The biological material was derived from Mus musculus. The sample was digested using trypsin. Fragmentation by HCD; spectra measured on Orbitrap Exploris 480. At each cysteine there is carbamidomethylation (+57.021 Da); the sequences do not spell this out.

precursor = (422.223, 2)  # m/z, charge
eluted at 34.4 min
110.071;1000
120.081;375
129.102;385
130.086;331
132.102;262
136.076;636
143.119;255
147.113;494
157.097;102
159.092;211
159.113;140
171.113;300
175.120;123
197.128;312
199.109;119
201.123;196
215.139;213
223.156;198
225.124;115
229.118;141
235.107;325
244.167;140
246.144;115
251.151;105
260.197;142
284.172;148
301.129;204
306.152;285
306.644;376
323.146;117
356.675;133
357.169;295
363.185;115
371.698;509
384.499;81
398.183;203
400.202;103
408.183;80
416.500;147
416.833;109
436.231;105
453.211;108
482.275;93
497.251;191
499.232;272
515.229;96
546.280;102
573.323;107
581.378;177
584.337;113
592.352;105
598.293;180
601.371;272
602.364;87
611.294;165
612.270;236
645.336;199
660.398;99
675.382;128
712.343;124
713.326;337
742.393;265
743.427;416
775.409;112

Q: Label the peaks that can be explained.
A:
| m/z | ion |
|---|---|
| 132.102 | y1+ +L |
| 246.144 | y2+ +N |
| 482.275 | y4+ +HV |
| 645.336 | y5+ +Y |
| 742.393 | y6+ +P |
| 371.698 | y6++ |
| 199.109 | b2+ +TP |
| 499.232 | b4+ +YH |
| 598.293 | b5+ +V |
| 712.343 | b6+ +N |
| 356.675 | b6++ |
| 229.118 | y2-NH3+ |
| 363.185 | y6-NH3++ |
| 171.113 | a2+ |
| 398.183 | internal-PYH |
| 400.202 | internal-YHV |
| 497.251 | internal-PYHV |
| 611.294 | internal-PYHVN |
| 110.071 | imm H |
| 136.076 | imm Y |

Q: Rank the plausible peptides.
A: TPYHVNL [secure]

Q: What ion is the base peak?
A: m/z 110.071 is labelled imm H, which refers to the immonium ion of histidine.

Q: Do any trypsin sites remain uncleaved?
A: Missed cleavages: none.

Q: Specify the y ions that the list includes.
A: y1, y2, y4, y5 and y6.